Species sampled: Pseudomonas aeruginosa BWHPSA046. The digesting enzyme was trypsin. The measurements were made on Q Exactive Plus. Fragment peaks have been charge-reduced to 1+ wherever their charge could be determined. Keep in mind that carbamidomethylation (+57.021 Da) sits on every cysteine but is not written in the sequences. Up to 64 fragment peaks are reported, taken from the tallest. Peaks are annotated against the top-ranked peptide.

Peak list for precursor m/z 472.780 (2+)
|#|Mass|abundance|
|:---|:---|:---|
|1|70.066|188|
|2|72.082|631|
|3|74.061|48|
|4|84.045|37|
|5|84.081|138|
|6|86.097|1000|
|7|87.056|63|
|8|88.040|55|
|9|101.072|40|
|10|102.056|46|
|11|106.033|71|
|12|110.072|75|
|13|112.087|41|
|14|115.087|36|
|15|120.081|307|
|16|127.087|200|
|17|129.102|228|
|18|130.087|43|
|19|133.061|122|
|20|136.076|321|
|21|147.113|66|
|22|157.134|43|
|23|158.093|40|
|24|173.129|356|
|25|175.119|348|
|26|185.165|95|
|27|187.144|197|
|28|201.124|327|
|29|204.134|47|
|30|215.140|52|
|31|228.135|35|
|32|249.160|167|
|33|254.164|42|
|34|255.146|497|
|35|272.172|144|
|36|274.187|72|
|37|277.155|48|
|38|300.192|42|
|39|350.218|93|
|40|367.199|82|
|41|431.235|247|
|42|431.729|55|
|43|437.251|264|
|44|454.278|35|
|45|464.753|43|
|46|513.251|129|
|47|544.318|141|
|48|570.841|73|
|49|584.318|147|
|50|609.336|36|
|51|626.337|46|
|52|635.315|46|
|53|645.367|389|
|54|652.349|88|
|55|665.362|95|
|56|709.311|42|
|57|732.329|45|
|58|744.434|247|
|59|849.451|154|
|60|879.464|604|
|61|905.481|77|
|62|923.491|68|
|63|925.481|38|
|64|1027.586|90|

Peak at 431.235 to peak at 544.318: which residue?
The two peaks differ by 113.083; this matches leucine or isoleucine (L/I), residue mass 113.084.

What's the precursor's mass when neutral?
The expression (m/z − 1.00728) × 2 evaluates to 943.545 Da.

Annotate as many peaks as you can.
86.097 L/I immonium; 72.082 V immonium; 645.367 y6; 173.129 a2; 175.119 y1; 201.124 b2; 431.235 y4; 744.434 y7; 544.318 y5; 74.061 T immonium; 300.192 b3; 112.087 R-NH3 immonium; 158.093 y1-NH3; 101.072 Q immonium; 84.045 Q-NH3 immonium

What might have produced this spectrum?
1. SLVTLGQAR (0.99)

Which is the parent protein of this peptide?
ATP phosphoribosyltransferase regulatory subunit (hisZ, Q9HUM5), residues 320 to 328.

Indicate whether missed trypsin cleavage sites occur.
No missed sites.

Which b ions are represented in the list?
b2 and b3.